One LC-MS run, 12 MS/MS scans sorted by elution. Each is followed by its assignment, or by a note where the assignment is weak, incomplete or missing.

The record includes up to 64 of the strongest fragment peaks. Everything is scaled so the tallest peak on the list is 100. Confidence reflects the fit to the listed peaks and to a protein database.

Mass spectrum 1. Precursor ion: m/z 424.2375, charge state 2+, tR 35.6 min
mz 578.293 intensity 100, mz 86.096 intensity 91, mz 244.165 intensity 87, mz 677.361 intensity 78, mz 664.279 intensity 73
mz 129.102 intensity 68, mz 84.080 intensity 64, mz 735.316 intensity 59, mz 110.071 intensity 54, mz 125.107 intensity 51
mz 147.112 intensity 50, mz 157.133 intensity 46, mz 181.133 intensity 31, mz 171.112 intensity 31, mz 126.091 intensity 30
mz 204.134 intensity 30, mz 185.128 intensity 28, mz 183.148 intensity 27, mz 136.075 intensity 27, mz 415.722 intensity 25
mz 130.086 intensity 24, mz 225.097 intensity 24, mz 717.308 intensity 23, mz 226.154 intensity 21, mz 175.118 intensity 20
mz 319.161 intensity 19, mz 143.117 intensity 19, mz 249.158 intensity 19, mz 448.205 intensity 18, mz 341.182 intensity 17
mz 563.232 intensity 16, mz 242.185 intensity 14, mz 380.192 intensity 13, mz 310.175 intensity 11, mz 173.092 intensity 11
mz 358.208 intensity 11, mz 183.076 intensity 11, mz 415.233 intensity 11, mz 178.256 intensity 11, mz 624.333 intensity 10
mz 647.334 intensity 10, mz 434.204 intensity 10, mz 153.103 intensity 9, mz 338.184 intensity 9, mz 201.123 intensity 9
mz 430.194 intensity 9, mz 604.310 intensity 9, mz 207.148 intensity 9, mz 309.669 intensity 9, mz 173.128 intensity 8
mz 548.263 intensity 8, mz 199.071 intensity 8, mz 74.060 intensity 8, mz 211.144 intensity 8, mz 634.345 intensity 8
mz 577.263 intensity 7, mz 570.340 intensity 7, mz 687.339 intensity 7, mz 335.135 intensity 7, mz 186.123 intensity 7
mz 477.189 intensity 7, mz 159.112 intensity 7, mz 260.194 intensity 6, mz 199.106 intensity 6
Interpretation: [Acetyl]-KVGYNPK
Estimated probability: 0.90
Modified residues: acetylation on the N-terminus
Cleavages seen: 5 of 6
Precursor neutral mass: 846.460 Da
Order not shown by the fragments: G3-Y4
Peak annotations:
immonium K-NH3: 84.080
y1-H2O: 129.102
y1-NH3: 130.086
immonium Y: 136.075
a1: 143.117
y1: 147.112
b1: 171.112
y2-H2O: 226.154
a2: 242.185
y2: 244.165
b3-NH3: 310.175
int. GYN: 335.135
y3-NH3: 341.182
y3: 358.208
parent-H2O²⁺: 415.233
parent-NH3²⁺: 415.722
int. VGYN: 434.204
y5: 578.293
b5: 604.310
y6: 677.361

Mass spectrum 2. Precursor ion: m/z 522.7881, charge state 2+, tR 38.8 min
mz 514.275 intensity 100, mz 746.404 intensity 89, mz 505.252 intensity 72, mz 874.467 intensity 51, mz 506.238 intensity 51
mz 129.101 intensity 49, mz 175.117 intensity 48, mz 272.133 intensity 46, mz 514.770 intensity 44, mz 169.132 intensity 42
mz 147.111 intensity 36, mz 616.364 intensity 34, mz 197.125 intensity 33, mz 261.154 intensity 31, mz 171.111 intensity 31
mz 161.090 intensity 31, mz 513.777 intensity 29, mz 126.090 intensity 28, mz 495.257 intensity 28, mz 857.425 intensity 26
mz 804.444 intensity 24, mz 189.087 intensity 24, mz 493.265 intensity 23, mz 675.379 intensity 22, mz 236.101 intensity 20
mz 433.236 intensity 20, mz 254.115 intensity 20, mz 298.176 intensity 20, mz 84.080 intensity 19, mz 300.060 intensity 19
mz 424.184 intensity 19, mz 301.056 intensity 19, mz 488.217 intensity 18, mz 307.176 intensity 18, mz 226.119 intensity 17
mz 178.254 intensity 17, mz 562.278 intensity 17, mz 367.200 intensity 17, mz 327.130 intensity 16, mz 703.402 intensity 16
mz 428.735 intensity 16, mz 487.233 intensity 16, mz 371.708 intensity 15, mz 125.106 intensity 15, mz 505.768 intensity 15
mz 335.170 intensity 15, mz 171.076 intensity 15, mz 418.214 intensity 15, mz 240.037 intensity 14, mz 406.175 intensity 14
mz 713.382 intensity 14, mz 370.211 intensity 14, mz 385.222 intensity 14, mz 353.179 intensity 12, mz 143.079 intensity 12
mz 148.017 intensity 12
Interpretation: [Acetyl]-KQAIETANK
Estimated probability: 0.90
Modified residues: acetylation on the N-terminus
Cleavages seen: 8 of 8
Precursor neutral mass: 1043.562 Da
Order not shown by the fragments: none
Peak annotations:
immonium K-NH3: 84.080
y1-H2O: 129.101
y1: 147.111
b1: 171.111
y2: 261.154
b3-NH3: 353.179
b3: 370.211
y8-H2O²⁺: 428.735
y4: 433.236
parent-H2O²⁺: 513.777
parent-NH3²⁺: 514.275
y5: 562.278
y6: 675.379
b6: 713.382
y7: 746.404
y8-NH3: 857.425
y8: 874.467

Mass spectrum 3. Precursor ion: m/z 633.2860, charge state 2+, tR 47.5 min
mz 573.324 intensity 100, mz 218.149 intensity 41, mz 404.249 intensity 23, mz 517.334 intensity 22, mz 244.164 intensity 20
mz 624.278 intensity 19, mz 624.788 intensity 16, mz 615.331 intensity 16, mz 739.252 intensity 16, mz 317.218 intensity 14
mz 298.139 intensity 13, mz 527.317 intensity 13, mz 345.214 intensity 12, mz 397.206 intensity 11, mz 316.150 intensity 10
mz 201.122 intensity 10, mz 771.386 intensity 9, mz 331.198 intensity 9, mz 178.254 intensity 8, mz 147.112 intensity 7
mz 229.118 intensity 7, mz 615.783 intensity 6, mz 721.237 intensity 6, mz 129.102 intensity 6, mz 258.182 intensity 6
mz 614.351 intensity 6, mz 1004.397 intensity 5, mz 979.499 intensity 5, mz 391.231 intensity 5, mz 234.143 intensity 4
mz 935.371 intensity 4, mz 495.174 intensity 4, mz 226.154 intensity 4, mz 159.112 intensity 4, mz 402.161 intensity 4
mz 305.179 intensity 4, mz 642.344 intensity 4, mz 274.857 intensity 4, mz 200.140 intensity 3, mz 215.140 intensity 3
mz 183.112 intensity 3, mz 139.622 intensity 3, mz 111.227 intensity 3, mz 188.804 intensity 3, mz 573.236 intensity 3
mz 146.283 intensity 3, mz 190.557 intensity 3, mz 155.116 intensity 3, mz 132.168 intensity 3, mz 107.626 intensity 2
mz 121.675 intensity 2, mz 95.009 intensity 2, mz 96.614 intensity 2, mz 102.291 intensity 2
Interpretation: [Acetyl]-EDAHEDPVSPK
Estimated probability: 0.75
Next best: anything else, 0.25
Precursor neutral mass: 1264.557 Da
Peak annotations:
y1-H2O: 129.102
y1: 147.112
y2-H2O: 226.154
y2: 244.164
y3: 331.198
y5: 527.317
parent-H2O²⁺: 624.278
y6: 642.344
b6-H2O: 721.237
b6: 739.252
y7: 771.386
b8: 935.371
b9-H2O: 1004.397

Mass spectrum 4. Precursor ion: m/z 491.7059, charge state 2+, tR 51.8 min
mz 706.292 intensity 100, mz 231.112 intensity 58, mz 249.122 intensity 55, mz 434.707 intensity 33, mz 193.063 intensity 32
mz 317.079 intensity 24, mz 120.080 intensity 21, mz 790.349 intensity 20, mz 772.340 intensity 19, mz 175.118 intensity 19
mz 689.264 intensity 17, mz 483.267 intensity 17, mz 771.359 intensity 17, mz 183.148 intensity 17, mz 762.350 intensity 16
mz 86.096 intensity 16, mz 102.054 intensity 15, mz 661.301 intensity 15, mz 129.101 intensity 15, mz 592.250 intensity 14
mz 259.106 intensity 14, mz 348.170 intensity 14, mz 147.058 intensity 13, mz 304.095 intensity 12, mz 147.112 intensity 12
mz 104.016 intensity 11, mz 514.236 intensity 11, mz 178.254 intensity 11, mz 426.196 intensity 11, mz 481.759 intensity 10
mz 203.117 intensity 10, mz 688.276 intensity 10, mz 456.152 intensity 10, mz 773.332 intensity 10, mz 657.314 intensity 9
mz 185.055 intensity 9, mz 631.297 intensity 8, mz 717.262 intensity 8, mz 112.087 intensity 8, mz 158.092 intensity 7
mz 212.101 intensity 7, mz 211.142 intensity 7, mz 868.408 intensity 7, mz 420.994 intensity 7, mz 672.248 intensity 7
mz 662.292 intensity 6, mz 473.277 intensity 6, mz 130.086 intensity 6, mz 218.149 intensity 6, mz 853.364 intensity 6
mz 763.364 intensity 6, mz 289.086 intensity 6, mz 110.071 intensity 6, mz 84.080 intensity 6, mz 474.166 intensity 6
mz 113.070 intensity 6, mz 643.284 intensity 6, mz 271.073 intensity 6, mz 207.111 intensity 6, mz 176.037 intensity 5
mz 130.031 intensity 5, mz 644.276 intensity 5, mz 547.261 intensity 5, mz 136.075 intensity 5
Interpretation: [+42.0106]-SFNRNEC[+71.0371]
Estimated probability: 0.40
Next best: anything else, 0.60
Precursor neutral mass: 981.397 Da
Peak annotations:
a1: 102.054
immonium R-NH3: 112.087
immonium F: 120.080
y1: 193.063
a2: 249.122
b2-H2O: 259.106
y2-H2O: 304.095
int. NRNE: 514.236
b4: 547.261
y4: 592.250
b5-H2O: 643.284
b5-NH3: 644.276
b5: 661.301
y5-H2O: 688.276
y5-NH3: 689.264
y5: 706.292
a6: 762.350
b6-H2O: 772.340
b6-NH3: 773.332
b6: 790.349
y6: 853.364

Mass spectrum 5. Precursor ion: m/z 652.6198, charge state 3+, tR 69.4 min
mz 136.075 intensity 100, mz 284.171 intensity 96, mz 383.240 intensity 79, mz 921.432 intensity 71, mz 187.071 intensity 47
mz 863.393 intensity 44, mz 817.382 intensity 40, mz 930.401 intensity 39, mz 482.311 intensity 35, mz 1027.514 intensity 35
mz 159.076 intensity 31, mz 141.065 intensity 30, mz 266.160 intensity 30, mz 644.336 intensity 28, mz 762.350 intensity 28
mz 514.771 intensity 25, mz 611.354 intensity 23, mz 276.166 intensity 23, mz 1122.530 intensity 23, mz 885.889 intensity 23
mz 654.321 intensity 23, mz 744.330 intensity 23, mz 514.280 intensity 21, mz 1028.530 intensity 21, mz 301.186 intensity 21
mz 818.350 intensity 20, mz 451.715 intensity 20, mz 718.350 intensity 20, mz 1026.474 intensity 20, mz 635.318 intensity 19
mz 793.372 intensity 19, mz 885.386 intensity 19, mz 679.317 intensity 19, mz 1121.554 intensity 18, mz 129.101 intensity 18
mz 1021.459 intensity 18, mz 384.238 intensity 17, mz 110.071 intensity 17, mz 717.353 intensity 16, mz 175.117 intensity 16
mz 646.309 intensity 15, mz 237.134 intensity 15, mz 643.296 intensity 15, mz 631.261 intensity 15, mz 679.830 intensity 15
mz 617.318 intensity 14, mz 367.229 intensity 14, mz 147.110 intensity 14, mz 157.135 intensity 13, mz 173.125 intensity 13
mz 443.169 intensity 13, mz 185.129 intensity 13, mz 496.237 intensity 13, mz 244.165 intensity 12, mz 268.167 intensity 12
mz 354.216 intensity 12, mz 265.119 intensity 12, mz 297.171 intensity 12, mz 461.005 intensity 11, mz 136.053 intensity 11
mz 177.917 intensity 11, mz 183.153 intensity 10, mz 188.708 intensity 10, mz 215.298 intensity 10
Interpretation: ADYESHNLYTC[+47.9847]EVVHK
Estimated probability: 0.40
Next best: anything else, 0.60
Precursor neutral mass: 1954.838 Da
Peak annotations:
immonium H: 110.071
y1-H2O: 129.101
immonium Y: 136.075
y1: 147.110
a2: 159.076
b2: 187.071
int. VH: 237.134
int. YT: 265.119
y2-H2O: 266.160
y2: 284.171
y5-H2O²⁺: 297.171
y3: 383.240
y4: 482.311
y5: 611.354
y6-H2O: 744.330
y6: 762.350
y7: 863.393
y14²⁺: 885.386
y14²⁺+i: 885.889
b8: 930.401
y8: 1026.474
y9-NH3: 1122.530

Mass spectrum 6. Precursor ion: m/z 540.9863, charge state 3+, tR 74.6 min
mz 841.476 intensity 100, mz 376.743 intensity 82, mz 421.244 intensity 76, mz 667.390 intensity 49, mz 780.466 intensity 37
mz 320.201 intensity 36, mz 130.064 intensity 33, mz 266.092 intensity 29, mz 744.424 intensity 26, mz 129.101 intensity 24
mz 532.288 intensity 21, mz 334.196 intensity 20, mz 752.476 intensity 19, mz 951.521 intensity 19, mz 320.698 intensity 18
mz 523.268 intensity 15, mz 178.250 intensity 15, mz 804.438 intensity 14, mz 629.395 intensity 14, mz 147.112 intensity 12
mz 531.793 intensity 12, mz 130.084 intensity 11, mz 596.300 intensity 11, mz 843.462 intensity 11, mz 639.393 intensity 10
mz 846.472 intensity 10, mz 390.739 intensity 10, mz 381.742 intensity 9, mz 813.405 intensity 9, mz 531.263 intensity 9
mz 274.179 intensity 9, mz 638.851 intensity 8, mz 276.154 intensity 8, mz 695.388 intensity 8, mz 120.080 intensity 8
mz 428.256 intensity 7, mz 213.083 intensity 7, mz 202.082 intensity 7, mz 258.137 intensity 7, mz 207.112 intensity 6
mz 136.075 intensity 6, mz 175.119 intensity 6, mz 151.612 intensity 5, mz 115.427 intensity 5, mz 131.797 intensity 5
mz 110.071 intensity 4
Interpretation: RKPDGILPN[Deamidated]GLNVVK
Estimated probability: 0.90
Modified residues: deamidation on N9
Cleavages seen: 6 of 14
Precursor neutral mass: 1619.937 Da
Order not shown by the fragments: R1-I6, G10-N12
Peak annotations:
y1-H2O: 129.101
y1-NH3: 130.084
y1: 147.112
b6²⁺: 334.196
b7²⁺: 390.739
y8²⁺: 421.244
int. PN[Deamidated]GLNV: 596.300
y6: 629.395
b12²⁺: 638.851
a6: 639.393
b6: 667.390
y7: 744.424
a7: 752.476
b7: 780.466
y8: 841.476

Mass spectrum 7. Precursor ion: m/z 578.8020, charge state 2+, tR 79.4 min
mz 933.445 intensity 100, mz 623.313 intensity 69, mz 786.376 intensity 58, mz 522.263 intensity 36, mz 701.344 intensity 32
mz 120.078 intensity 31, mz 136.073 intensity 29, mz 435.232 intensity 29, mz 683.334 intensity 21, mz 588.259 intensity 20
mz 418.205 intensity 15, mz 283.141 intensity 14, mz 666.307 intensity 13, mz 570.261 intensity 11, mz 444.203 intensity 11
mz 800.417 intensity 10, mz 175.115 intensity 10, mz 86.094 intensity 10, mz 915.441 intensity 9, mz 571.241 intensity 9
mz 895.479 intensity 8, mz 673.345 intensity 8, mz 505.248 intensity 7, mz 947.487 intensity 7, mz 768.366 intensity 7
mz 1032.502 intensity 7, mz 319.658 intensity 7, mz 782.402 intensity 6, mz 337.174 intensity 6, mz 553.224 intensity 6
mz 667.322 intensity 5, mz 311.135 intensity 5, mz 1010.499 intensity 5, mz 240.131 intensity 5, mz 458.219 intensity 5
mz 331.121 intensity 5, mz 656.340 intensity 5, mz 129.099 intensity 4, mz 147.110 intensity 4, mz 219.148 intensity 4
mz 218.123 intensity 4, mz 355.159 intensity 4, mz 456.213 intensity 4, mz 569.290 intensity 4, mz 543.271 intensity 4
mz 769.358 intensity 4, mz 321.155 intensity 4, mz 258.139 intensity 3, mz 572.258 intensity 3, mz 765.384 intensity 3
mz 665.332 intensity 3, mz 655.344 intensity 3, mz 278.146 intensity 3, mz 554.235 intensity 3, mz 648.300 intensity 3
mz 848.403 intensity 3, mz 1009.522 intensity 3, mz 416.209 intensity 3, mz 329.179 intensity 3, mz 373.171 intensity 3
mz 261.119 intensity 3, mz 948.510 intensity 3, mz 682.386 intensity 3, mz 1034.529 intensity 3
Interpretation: FNNVLLTADK with a sodium ion in place of a proton (+21.982 Da) (unlocalised)
Estimated probability: 0.40
Next best: anything else, 0.60
Precursor neutral mass: 1155.589 Da
Peak annotations:
immonium L/I: 86.094
immonium F: 120.078
y1: 147.110
y3: 355.159
y4: 456.213
y5: 569.290
y6: 682.386
y8: 895.479
y9: 1009.522
b9: 1010.499

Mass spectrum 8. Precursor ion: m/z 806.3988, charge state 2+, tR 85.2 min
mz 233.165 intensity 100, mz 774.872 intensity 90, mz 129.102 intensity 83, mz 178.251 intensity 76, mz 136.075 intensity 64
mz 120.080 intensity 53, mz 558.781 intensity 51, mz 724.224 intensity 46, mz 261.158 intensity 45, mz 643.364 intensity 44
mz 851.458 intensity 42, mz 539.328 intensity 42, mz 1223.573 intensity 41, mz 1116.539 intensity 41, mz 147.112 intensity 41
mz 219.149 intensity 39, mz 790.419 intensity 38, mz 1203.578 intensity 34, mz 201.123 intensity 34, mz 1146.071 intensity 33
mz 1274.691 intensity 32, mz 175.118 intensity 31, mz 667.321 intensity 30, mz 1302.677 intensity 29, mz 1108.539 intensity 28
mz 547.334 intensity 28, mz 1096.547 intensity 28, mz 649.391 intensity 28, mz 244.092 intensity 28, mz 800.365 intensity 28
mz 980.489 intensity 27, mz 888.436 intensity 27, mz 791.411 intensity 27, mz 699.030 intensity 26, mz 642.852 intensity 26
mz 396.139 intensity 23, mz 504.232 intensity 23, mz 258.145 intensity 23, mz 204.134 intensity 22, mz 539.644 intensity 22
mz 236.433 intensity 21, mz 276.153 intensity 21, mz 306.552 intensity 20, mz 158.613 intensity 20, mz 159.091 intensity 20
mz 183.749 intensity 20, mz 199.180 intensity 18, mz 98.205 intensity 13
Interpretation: FIQDQEN[Deamidated]SFLIEK
Estimated probability: 0.95
Modified residues: deamidation on N7
Cleavages seen: 8 of 12
Precursor neutral mass: 1610.783 Da
Order not shown by the fragments: F1-I2, Q3-D4, N7-S8, F9-L10
Peak annotations:
immonium F: 120.080
y1-H2O: 129.102
y1: 147.112
a2: 233.165
y2-H2O: 258.145
b2: 261.158
y2: 276.153
y5: 649.391
y11-H2O²⁺: 667.321
y7: 851.458
y8: 980.489
y9: 1108.539
b10: 1223.573

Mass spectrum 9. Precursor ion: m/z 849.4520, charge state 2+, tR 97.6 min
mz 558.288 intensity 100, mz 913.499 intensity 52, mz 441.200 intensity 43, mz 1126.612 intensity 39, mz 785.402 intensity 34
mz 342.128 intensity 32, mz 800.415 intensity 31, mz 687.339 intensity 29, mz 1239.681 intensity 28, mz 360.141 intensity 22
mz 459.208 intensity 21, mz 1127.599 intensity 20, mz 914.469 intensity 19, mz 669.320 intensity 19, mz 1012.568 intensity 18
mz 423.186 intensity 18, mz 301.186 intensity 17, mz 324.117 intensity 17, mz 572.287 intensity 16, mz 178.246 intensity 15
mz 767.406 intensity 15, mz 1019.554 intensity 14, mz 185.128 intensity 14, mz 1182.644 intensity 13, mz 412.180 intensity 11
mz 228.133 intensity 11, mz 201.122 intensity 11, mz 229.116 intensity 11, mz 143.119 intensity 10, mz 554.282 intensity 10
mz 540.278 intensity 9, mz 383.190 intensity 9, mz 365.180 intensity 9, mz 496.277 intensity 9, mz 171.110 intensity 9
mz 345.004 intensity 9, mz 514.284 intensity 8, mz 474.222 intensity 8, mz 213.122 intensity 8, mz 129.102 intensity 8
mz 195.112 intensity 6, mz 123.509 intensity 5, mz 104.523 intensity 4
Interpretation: [Acetyl]-ETSVINVIIEPGEQK
Estimated probability: 0.80
Next best: anything else, 0.20
Precursor neutral mass: 1696.889 Da
Peak annotations:
y1-H2O: 129.102
int. IN: 228.133
b3-H2O: 342.128
b3: 360.141
int. PGEQ: 412.180
b4-H2O: 441.200
b4: 459.208
y5-H2O: 540.278
b5-H2O: 554.282
y5: 558.288
b5: 572.287
b7: 785.402
y7: 800.415
y8: 913.499
y9: 1012.568
y10: 1126.612

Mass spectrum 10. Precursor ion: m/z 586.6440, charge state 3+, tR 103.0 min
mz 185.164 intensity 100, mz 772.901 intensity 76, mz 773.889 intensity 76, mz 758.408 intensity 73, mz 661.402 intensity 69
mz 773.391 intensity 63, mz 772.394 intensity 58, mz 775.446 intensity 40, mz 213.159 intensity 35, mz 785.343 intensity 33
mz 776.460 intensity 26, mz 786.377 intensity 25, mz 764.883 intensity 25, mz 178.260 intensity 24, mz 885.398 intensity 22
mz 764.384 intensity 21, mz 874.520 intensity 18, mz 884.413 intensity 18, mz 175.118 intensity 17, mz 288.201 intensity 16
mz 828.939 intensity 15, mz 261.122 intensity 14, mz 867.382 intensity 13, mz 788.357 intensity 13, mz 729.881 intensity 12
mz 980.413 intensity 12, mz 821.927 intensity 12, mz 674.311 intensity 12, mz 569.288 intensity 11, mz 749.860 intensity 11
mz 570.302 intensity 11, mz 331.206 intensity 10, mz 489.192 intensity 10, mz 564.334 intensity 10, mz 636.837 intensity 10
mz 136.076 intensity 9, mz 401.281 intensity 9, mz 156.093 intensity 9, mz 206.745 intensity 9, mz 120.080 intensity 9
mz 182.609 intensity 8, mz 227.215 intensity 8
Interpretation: VLSGEFQVVNPYLLR and an aluminium ion in place of three protons (+23.958 Da), position not fixed by the fragments
Estimated probability: 0.90
Precursor neutral mass: 1756.910 Da
Peak annotations:
immonium F: 120.080
immonium Y: 136.076
y1: 175.118
a2: 185.164
b2: 213.159
int. PY: 261.122
y2: 288.201
y5²⁺: 331.206
y3: 401.281
y5: 661.402
y12²⁺: 729.881
y6-NH3: 758.408
y13-H2O²⁺: 764.384
y13-NH3²⁺: 764.883
y13²⁺: 773.391
y13²⁺+i: 773.889
y6: 775.446
b7: 785.343
b8-NH3: 867.382
y7: 874.520
b8: 884.413

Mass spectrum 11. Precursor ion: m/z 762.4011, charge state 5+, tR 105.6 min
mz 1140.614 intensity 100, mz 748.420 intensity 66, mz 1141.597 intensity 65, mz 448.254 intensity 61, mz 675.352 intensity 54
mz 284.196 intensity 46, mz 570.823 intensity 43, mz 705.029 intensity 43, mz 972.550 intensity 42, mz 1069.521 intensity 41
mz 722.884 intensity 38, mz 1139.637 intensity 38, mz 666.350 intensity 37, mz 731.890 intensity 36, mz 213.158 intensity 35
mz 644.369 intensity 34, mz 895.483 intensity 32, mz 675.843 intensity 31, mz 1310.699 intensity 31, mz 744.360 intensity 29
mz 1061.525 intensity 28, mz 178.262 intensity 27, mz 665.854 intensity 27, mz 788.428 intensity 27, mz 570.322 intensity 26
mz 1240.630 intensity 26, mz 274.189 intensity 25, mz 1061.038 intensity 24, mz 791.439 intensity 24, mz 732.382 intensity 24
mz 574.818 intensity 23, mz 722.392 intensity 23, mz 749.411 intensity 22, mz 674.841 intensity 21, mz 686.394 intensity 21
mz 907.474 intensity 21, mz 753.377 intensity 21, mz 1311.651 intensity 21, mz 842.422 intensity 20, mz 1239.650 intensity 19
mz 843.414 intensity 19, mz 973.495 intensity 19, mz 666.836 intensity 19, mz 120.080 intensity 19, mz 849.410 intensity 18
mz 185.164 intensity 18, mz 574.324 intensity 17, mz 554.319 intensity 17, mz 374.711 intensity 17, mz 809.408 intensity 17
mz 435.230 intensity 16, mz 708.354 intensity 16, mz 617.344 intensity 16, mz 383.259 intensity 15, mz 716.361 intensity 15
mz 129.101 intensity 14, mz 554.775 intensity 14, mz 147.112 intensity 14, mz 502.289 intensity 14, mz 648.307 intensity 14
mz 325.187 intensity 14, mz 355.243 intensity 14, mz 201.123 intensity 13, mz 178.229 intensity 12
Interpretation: KPVDLHTVWAN[Deamidated]SIILSADVNHLYNPNFPEVYLK
Estimated probability: 0.70
Next best: anything else, 0.30
Precursor neutral mass: 3806.969 Da
Peak annotations:
immonium F: 120.080
y1-H2O: 129.101
y1: 147.112
y6²⁺: 374.711
y7²⁺: 448.254
b10²⁺: 574.324
b12-H2O²⁺: 666.350
b12-NH3²⁺: 666.836
b12²⁺: 675.352
b13-H2O²⁺: 722.884
b13²⁺: 731.890
y6: 748.420
b14²⁺: 788.428
b7: 791.439
y7: 895.483
y25³⁺: 973.495

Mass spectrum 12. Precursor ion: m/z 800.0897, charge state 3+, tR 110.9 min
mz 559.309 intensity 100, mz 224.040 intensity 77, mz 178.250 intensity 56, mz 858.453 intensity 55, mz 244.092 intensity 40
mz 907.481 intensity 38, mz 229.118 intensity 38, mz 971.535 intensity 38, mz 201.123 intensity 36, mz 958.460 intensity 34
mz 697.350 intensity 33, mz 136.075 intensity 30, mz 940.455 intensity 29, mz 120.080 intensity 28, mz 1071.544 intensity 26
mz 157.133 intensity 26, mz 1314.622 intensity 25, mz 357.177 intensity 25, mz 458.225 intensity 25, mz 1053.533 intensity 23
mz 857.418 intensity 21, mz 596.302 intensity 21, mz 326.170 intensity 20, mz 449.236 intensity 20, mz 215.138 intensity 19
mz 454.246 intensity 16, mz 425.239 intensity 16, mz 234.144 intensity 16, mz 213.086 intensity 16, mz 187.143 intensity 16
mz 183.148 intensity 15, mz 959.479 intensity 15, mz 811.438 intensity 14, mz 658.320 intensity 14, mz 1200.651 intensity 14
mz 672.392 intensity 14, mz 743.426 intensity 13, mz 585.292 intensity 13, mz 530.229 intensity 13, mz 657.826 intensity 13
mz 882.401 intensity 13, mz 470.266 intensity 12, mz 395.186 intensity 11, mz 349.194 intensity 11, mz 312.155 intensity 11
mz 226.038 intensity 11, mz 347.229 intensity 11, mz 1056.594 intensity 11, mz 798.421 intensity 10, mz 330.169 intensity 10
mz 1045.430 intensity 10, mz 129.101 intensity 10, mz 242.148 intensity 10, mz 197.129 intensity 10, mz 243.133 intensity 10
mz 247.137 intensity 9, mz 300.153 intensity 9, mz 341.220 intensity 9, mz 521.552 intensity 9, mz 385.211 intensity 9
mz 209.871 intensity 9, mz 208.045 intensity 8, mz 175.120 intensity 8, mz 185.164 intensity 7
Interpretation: TAGYHVDLTIQDLLDAIPDISK
Estimated probability: 0.99
Modified residues: none
Cleavages seen: 12 of 21
Precursor neutral mass: 2397.247 Da
Order not shown by the fragments: T1-H5, V6-L8, Q11-D12, P18-D19, S21-K22
Peak annotations:
y1-H2O: 129.101
immonium Y: 136.075
y2: 234.144
int. LDA: 300.153
int. IPD: 326.170
y3: 347.229
int. IQD: 357.177
int. TIQD: 458.225
b5: 530.229
y5: 559.309
b12²⁺: 657.826
y6: 672.392
y7: 743.426
b8: 857.418
y8: 858.453
b9-H2O: 940.455
b9: 958.460
y9: 971.535
b10-H2O: 1053.533
b10: 1071.544
b12: 1314.622

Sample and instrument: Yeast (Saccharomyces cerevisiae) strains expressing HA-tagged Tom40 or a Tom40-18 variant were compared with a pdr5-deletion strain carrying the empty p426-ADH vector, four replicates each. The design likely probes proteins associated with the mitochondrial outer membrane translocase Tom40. Recorded for this sample: organism: Saccharomyces cerevisiae. The proteins underwent trypsin digestion. Precursors were fragmented using HCD.